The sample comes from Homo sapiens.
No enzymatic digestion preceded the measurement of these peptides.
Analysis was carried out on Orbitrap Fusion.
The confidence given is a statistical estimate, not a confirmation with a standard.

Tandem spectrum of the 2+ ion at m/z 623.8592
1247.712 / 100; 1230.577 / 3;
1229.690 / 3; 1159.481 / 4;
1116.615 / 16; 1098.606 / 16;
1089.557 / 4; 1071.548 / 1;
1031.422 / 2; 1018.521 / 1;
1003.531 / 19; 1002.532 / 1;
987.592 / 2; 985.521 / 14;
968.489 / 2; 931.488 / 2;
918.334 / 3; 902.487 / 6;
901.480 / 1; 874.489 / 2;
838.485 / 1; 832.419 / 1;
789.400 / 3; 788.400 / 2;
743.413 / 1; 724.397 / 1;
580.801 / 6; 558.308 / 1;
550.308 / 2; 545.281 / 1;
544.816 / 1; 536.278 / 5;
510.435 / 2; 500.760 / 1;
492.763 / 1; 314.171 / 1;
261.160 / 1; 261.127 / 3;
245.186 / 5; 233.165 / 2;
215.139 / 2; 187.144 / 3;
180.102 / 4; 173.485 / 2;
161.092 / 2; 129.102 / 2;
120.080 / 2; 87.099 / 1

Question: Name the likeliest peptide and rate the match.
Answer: IM(ox)LKGDNITLL
How sure: near certain

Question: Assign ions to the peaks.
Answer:
245.186 → y2
261.127 → b2
788.400 → b7
901.480 → b8
1002.532 → b9
558.308 → b10^2
724.397 → b7-CH4SO
492.763 → b9-H2O^2

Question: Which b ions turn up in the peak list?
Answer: b2, b7, b8, b9 and b10.

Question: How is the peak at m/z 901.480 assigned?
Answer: The ion observed at m/z 901.480 is b8. It represents the first 8 residues (IMLKGDNI), charge 1+.